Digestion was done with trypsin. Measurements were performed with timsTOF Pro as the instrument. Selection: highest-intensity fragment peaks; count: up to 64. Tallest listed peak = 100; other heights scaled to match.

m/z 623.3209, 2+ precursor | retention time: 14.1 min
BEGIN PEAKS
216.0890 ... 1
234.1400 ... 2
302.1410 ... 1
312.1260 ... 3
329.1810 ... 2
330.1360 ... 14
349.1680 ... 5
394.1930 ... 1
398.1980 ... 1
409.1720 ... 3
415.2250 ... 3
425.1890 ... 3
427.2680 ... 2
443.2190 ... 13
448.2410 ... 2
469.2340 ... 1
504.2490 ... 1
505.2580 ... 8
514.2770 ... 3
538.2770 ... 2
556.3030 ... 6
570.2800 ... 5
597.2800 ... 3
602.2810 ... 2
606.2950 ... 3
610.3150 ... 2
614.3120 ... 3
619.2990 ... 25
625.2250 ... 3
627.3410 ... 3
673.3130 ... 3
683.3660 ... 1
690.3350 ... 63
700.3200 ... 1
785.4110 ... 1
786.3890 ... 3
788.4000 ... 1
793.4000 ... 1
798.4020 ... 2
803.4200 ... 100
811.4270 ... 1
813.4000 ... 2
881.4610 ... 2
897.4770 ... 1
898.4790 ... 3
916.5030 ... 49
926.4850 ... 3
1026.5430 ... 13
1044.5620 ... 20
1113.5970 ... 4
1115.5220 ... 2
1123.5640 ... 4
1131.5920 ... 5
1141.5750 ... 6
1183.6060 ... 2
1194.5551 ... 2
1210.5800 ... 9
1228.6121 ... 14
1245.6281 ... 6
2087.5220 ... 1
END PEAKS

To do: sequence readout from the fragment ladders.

The neutral mass is 1244.627 Da for the 2+ precursor at m/z 623.3209.

y series, read from the C-terminus, beginning at water plus a proton (19.018):
y2 234.1400: +215.1222 = a gap (could be K + S, in either order)
y3 349.1680: +115.0280 = D
y4 448.2410: +99.0730 = V
y5 505.2580: +57.0170 = G
y6 619.2990: +114.0410 = N
y7 690.3350: +71.0360 = A
y8 803.4200: +113.0850 = L/I
y9 916.5030: +113.0830 = L/I
y10 1044.5620: +128.0590 = Q
y11 1131.5920: +87.0300 = S
Step from the last y ion to MH+: 114.04 = N

b series, reading in from the N-terminus, initial value a proton (1.007):
b? 330.1360: +329.1287 = residues not identified by this step
b? 443.2190: +113.0830 = L/I
b? 556.3030: +113.0840 = L/I
b? 627.3410: +71.0380 = A
b? 798.4020: +171.0610 = a gap (could be G + N, in either order)
b? 897.4770: +99.0750 = V
Going from the last b ion to the whole peptide (MH+ minus water): 330.15 = residues not identified by this step

From these steps alone: NSQLLANGVD<215.1222>. Each L may be isoleucine.

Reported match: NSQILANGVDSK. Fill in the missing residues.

215.1222 = SK (calculated 215.127)
The peptide's calculated mass is 1244.636 Da.

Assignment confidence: 0.99
Assignments: y8 (803.4200), y7 (690.3350), y9 (916.5030), y6 (619.2990), y10 (1044.5620), b3 (330.1360), b4 (443.2190), y10-H2O (1026.5430), y5 (505.2580), p (1245.6281), b5 (556.3030), y3 (349.1680), y11 (1131.5920), y10-NH3(2+) (514.2770), y7-NH3 (673.3130), p-H2O(2+) (614.3120), b6 (627.3410), y8-NH3 (786.3890), a4 (415.2250), b3-H2O (312.1260), y4 (448.2410), int. SQI (329.1810), b6-NH3 (610.3150), y6-NH3 (602.2810), b8 (798.4020), y2 (234.1400), b9 (897.4770), y8-H2O (785.4110), a3 (302.1410)